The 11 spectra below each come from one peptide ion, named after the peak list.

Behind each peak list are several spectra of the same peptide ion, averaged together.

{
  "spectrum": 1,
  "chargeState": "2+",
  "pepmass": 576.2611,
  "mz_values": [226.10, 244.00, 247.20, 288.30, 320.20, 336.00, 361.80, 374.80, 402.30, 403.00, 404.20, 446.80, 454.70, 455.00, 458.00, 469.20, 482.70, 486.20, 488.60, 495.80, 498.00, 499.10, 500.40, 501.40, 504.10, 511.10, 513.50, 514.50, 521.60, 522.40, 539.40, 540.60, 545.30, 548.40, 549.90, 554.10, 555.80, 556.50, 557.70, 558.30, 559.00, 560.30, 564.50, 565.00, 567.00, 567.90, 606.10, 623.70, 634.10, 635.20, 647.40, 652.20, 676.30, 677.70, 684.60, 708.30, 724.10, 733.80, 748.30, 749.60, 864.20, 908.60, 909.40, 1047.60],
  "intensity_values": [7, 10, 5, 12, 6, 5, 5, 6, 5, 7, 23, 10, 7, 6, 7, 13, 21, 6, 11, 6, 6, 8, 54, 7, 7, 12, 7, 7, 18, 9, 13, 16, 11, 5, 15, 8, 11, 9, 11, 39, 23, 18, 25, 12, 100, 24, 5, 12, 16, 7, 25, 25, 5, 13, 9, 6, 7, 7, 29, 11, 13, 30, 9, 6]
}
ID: NEC[+57.0215]TFPDIR [99%]
Assigned peaks:
- b2-18, 226.10
- b2, 244.00
- y2, 288.30
- y6^2+, 374.80
- b3, 404.20
- y7^2+, 455.00
- y4, 500.40
- y4 isotope, 501.40
- precursor-18^2+, 567.00
- y5, 647.40
- b5, 652.20
- y6, 748.30
- b7, 864.20
- y7, 908.60
- y7 isotope, 909.40

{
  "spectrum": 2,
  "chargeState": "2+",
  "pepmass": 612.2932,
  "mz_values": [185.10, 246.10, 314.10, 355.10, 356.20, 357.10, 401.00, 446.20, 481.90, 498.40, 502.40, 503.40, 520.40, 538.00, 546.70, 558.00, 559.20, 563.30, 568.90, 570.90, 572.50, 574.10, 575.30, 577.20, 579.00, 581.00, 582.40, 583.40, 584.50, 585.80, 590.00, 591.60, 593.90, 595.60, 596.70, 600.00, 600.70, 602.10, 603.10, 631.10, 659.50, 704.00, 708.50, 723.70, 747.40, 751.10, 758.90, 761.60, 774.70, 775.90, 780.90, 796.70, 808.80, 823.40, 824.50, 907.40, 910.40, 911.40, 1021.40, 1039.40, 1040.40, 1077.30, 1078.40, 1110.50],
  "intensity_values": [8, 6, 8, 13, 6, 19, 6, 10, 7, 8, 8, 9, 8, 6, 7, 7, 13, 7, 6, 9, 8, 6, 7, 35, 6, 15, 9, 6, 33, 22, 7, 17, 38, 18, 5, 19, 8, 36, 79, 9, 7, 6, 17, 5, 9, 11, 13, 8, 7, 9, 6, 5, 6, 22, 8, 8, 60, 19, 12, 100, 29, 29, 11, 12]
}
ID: LAESDDFEAVK [99%]
Assigned peaks:
- b2, 185.10
- y2, 246.10
- b3, 314.10
- y4, 446.20
- y9^2+, 520.40
- y10-18^2+, 546.70
- y5-18, 575.30
- precursor-18^2+, 603.10
- y6, 708.50
- y7, 823.40
- y7 isotope, 824.50
- b8, 907.40
- y8, 910.40
- y8 isotope, 911.40
- y9-18, 1021.40
- y9, 1039.40
- y9 isotope, 1040.40
- y10, 1110.50

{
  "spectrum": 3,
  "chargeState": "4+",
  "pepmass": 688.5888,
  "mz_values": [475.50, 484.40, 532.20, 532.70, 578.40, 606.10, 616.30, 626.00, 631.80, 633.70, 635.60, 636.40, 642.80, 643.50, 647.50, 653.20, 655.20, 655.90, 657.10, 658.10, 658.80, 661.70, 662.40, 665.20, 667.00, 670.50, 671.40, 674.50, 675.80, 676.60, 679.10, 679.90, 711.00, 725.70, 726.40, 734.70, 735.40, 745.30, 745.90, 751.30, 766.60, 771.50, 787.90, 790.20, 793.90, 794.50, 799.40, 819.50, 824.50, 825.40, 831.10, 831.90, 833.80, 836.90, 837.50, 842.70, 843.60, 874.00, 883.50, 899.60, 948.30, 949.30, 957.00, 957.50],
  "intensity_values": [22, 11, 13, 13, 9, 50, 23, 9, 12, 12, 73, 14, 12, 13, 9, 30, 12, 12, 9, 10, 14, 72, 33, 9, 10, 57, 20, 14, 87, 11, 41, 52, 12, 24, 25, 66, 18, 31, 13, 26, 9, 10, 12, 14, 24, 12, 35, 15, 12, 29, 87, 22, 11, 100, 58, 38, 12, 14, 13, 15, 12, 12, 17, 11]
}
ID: NEEKPIQDNSEQEFNPHVSIIQR [99%]
Assigned peaks:
- b10^2+, 578.40
- y5, 616.30
- b11^2+, 642.80
- y11^2+, 670.50
- b17^3+, 679.90
- y12^2+, 734.70
- b13^2+, 771.50
- y13^2+, 799.40
- y21^3+, 836.90
- y14^2+, 842.70
- y15^2+, 899.60
- y16^2+, 957.00

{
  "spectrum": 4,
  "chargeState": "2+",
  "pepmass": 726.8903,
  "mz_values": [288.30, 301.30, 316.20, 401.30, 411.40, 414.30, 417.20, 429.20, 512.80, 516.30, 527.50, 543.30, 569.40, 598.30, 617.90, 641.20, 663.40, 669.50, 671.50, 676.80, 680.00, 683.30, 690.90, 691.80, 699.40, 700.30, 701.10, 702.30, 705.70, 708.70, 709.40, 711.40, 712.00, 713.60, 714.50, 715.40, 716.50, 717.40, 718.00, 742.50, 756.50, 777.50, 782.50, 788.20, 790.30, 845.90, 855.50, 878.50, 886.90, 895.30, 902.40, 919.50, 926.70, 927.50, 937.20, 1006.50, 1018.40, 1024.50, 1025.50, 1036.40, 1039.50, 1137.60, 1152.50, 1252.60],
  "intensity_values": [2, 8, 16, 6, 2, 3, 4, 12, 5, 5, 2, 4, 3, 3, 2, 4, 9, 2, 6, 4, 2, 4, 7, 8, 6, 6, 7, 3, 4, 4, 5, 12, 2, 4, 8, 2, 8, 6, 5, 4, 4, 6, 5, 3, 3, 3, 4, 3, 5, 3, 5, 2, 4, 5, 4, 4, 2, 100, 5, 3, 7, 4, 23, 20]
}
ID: SIDLPTYFVELR [99%]
Assigned peaks:
- b3, 316.20
- a4, 401.30
- y3, 417.20
- b4, 429.20
- y8^2+, 512.80
- y4, 516.30
- y5, 663.40
- b7, 790.30
- b8-18, 919.50
- y7, 927.50
- y8-18, 1006.50
- y8, 1024.50
- y8 isotope, 1025.50
- y10, 1252.60

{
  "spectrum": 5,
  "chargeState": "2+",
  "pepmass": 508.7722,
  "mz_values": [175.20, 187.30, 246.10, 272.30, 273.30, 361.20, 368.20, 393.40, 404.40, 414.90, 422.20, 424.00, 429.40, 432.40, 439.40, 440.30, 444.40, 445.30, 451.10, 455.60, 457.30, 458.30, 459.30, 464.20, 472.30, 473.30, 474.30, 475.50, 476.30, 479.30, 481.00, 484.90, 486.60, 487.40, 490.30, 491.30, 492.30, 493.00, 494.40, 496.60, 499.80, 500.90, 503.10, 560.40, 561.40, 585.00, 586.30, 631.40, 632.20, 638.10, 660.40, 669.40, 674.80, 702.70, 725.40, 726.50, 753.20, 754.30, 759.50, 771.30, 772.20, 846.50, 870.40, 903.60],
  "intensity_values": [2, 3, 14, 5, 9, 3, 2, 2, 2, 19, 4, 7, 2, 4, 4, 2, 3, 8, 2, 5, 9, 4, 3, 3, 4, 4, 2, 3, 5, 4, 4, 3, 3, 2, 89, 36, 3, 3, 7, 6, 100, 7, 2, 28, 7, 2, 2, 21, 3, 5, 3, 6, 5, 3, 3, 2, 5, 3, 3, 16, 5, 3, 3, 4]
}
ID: LGSQAGAADVK [99%]
Assigned peaks:
- y2, 246.10
- y3, 361.20
- b4-18, 368.20
- y9-18^2+, 414.90
- y4, 432.40
- b5, 457.30
- precursor-18^2+, 499.80
- y6, 560.40
- y6 isotope, 561.40
- y7, 631.40
- y8, 759.50
- b9, 771.30
- b9 isotope, 772.20
- y9, 846.50
- b10, 870.40
- y10, 903.60

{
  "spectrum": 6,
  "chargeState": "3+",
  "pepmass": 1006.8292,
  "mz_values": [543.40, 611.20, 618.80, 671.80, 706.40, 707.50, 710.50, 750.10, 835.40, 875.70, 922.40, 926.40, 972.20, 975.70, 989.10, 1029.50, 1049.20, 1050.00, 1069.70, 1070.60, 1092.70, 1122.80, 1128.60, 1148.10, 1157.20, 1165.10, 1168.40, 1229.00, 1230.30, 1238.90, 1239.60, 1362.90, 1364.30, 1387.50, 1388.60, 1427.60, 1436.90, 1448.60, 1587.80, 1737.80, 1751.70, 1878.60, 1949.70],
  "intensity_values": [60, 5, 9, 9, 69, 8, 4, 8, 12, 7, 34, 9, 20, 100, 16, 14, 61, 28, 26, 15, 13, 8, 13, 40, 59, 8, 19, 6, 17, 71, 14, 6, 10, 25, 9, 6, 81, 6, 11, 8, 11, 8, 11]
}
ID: LFVGNLGNDVNDESLYQAFSEYPSLVK [90%]
Assigned peaks:
- y5, 543.40
- y6, 706.40
- y6 isotope, 707.50
- y7, 835.40
- b16^2+, 875.70
- y8, 922.40
- b18^2+, 975.70
- b10, 1029.50
- b19^2+, 1049.20
- y9, 1069.70
- y9 isotope, 1070.60
- b20^2+, 1092.70
- b21-18^2+, 1148.10
- b21^2+, 1157.20
- b22^2+, 1238.90
- b13 or b25^2+, 1387.50
- b26-18^2+, 1427.60
- b26^2+, 1436.90
- b15, 1587.80
- b18, 1949.70

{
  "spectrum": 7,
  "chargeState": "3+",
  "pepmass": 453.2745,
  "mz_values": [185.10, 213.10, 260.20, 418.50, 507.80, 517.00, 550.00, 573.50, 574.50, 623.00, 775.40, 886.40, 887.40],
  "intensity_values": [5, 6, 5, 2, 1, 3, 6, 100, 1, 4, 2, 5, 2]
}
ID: LVIEKPFGVDLK [90%]
Assigned peaks:
- a2, 185.10
- b2, 213.10
- y2, 260.20
- y9^2+, 517.00
- b10^2+, 550.00
- y10^2+, 573.50
- y11^2+, 623.00
- y7, 775.40
- y8-17, 886.40
- y8-17 isotope, 887.40

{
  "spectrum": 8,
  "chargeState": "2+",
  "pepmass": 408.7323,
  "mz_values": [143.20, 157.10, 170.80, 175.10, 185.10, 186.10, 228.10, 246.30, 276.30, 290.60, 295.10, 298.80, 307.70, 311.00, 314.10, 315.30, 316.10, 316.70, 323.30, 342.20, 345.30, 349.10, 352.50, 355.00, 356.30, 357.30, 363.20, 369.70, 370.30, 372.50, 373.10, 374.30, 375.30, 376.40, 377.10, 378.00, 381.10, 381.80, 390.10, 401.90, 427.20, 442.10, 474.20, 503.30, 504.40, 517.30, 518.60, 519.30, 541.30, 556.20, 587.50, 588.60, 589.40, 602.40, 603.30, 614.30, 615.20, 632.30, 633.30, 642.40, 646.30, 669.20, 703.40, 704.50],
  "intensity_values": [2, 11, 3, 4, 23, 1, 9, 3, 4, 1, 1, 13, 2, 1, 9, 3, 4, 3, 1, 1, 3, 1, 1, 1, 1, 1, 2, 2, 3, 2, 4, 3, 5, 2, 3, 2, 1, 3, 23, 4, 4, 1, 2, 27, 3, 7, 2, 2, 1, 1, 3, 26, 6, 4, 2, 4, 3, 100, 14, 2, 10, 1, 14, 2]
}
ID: LAELNTR [99%]
Assigned peaks:
- a2 or y1-18, 157.10
- y1, 175.10
- b2, 185.10
- b3, 314.10
- y5^2+, 316.70
- y3-17, 373.10
- y3, 390.10
- b4, 427.20
- y4, 503.30
- y4 isotope, 504.40
- y5, 632.30
- y5 isotope, 633.30
- b6, 642.40
- y6, 703.40
- y6 isotope, 704.50

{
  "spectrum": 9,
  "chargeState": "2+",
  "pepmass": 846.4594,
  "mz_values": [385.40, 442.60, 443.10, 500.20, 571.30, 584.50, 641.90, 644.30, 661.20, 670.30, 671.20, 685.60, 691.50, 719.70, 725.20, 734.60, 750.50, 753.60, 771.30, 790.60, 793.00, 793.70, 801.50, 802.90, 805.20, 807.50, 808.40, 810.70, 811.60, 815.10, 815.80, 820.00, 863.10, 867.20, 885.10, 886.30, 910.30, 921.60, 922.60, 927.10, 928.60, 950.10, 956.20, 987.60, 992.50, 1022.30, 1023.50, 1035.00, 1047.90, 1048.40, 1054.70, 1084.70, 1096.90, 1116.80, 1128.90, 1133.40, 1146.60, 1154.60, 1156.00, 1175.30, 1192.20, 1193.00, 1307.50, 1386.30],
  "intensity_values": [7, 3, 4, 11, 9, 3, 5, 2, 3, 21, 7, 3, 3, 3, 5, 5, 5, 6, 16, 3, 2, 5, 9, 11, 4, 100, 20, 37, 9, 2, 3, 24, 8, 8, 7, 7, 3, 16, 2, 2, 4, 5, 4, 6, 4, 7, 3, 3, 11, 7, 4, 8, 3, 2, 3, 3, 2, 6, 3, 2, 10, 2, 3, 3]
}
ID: Q[-17.0265]LFAQVTNPPIDPIR [99%]
Assigned peaks:
- b4, 443.10
- y4, 500.20
- b5, 571.30
- b6, 670.30
- b6 isotope, 671.20
- b7, 771.30
- y7, 807.50
- y7 isotope, 808.40
- b8-18, 867.20
- y8, 921.60
- y8 isotope, 922.60
- b12, 1307.50

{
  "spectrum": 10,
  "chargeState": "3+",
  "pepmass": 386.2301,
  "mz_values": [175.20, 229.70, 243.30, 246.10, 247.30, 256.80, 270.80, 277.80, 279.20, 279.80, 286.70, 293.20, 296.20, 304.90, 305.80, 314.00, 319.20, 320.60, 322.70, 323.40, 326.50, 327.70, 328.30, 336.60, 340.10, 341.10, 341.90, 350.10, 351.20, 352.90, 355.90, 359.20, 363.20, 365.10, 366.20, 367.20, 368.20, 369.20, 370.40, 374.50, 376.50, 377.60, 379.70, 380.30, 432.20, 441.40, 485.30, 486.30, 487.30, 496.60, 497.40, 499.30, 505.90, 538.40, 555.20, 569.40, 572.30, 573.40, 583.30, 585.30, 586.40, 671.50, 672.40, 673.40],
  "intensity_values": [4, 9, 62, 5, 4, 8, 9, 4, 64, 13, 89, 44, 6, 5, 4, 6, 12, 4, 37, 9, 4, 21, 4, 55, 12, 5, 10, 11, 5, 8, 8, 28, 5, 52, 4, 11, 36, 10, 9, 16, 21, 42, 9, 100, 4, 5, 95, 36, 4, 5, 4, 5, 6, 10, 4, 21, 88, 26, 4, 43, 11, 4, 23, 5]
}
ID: M[+15.9949]KPLVSPGLAK [98%]
Assigned peaks:
- y5^2+, 243.30
- y6^2+, 286.70
- b5^2+, 293.20
- b6^2+ or y7^2+, 336.60
- precursor-18^3+, 380.30
- y9^2+, 441.40
- y5, 485.30
- y6, 572.30
- y6 isotope, 573.40
- b5, 585.30
- b5 isotope, 586.40
- y7, 671.50
- b6, 672.40
- b6 isotope, 673.40

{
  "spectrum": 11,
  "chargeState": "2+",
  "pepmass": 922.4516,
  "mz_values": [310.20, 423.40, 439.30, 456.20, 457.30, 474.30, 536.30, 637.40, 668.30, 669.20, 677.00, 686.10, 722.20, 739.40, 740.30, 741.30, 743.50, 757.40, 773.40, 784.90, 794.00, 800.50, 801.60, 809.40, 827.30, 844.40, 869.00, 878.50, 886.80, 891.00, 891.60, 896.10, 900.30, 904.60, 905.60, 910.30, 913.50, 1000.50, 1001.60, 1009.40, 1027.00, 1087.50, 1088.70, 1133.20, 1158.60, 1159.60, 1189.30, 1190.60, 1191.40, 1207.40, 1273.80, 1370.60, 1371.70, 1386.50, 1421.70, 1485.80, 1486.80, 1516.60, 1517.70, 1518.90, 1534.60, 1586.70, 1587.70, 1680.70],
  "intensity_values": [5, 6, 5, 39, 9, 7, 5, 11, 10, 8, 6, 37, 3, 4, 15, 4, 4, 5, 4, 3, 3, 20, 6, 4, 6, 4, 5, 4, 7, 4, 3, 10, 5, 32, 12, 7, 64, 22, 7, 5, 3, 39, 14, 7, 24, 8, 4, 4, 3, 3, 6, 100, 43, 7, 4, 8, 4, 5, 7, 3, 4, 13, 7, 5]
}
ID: QETDPDASSLYTLLYK [99%]
Assigned peaks:
- y2, 310.20
- y3, 423.40
- b4-18, 456.20
- b4-18 isotope, 457.30
- b4, 474.30
- y4, 536.30
- y5, 637.40
- b6-18, 668.30
- b6 or y12^2+, 686.10
- b7-18, 739.40
- b7-17, 740.30
- b7-17 isotope, 741.30
- y13^2+, 743.50
- b7, 757.40
- y14^2+, 794.00
- y6, 800.50
- y6 isotope, 801.60
- b8-17, 827.30
- b8, 844.40
- y8, 1000.50
- y8 isotope, 1001.60
- y9, 1087.50
- y9 isotope, 1088.70
- y10, 1158.60
- y10 isotope, 1159.60
- b11-18, 1189.30
- b11-17, 1190.60
- b11-17 isotope, 1191.40
- b11, 1207.40
- y11, 1273.80
- y12, 1370.60
- y12 isotope, 1371.70
- b13, 1421.70
- y13, 1485.80
- y13 isotope, 1486.80
- b14-18, 1516.60
- b14-17, 1517.70
- b14, 1534.60
- y14, 1586.70
- y14 isotope, 1587.70
- b15-17, 1680.70

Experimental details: Sampled organism(s): Schizosaccharomyces pombe. How were the ions fragmented? By CID. Fragment tolerance: 0.5 m/z.